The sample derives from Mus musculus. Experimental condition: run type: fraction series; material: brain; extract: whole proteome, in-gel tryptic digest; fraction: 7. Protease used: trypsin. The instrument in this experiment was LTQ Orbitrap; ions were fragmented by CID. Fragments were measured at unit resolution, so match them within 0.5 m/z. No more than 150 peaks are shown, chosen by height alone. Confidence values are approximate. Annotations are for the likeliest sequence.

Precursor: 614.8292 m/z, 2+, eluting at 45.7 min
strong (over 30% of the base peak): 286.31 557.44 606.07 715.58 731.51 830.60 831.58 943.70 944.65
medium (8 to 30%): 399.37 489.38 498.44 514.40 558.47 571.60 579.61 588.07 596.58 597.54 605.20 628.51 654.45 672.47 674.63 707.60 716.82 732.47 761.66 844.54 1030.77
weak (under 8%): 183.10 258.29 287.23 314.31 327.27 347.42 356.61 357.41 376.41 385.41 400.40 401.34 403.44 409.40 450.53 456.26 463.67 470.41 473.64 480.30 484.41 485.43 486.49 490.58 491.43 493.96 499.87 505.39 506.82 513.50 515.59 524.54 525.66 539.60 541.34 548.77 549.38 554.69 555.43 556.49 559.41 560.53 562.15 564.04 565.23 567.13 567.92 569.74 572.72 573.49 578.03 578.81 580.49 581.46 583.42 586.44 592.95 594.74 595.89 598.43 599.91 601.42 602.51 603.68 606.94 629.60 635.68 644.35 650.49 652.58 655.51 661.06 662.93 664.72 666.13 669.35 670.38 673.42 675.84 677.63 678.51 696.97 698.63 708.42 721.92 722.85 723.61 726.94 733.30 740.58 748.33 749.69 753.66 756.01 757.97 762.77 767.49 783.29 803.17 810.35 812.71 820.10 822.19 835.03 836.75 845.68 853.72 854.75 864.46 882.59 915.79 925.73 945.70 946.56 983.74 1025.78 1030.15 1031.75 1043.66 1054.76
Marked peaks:
y3: 347.42
y5: 557.44
y6: 628.51
y7: 715.58
y8: 830.60
y9: 943.70
b2: 286.31
b3: 399.37
b4: 514.40
b5: 601.42
b6: 672.47
b8: 882.59
b10: 1054.76
b5-H2O: 583.42
b6-H2O: 654.45
a2: 258.29
precursor-H2O++: 606.07
b3 isotope: 400.40
b4 isotope: 515.59
y6 isotope: 629.60
b6-H2O isotope: 655.51
b6 isotope: 673.42
y8 isotope: 831.58
y9 isotope: 944.65
Possible sequences:
- LD[+57.0215]IDSAPITAR (moderate)
Measured neutral mass: 1227.644 Da